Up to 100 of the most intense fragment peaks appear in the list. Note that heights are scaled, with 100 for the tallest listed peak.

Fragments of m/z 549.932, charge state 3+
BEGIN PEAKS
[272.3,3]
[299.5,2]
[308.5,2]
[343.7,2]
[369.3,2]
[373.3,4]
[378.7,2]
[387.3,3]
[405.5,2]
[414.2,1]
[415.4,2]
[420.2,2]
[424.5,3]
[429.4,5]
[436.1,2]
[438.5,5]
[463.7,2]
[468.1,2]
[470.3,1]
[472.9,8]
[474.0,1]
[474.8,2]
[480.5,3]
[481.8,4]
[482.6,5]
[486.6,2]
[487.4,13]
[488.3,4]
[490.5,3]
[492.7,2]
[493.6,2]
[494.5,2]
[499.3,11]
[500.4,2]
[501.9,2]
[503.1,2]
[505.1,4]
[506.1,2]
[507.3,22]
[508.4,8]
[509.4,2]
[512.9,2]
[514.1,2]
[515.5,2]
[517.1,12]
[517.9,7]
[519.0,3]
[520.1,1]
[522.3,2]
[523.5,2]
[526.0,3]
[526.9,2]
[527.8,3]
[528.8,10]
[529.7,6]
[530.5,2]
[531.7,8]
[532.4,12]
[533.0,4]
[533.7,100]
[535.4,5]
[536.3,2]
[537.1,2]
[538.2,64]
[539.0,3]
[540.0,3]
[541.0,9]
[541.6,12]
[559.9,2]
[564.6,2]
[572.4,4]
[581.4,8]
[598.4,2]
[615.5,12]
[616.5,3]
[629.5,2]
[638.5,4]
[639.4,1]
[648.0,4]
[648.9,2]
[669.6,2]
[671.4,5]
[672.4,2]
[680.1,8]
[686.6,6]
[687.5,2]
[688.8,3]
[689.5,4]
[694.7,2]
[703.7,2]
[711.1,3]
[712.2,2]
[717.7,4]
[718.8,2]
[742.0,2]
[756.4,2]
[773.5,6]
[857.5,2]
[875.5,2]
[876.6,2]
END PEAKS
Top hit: EGTR(+14.02)GSSWSAQNTPR
Certainty: firm, 98%
Other candidates: none
Formula: C67H106N24O25
Intensity explained: 17%
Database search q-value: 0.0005
From protein: Protein virilizer homolog (VIRMA, Q69YN4)
Residues: 1720-1734
Protein's organism: Homo sapiens
Precursor neutral mass: 1646.774 Da
Annotation: y2 +PR (272.3) | y3 +T (373.3) | y4 +N (487.4) | y5 +Q (615.5) | y6 +A (686.6) | y7 +S (773.5) | y14^3 (507.3) | b7 (689.5) | b8 +W (875.5) | b10^2 +SA (517.1) | y4 M+1 (488.3) | y5 M+1 (616.5) | y6 M+1 (687.5) | b8 M+1 (876.6)

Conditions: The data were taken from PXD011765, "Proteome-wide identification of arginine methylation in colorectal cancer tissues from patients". The sample was sourced from Homo sapiens. Pooled tumour tissue lysed in urea, reduced, alkylated, trypsin digested, C18 desalted; PTMScan MMA or ADMA motif antibody enrichment; nanoLC C18 120-min gradient, LTQ Orbitrap Velos top-20 data-dependent CID. Conditions of this sample: material: colon tumour tissue, pooled from 10 patients; clinical group: colorectal cancer stage II and III. Proteins were subjected to digestion with trypsin. Peptides were fragmented with CID and the spectra were recorded on LTQ Orbitrap Velos. Low-resolution MS/MS; allow 0.5 m/z on fragment masses.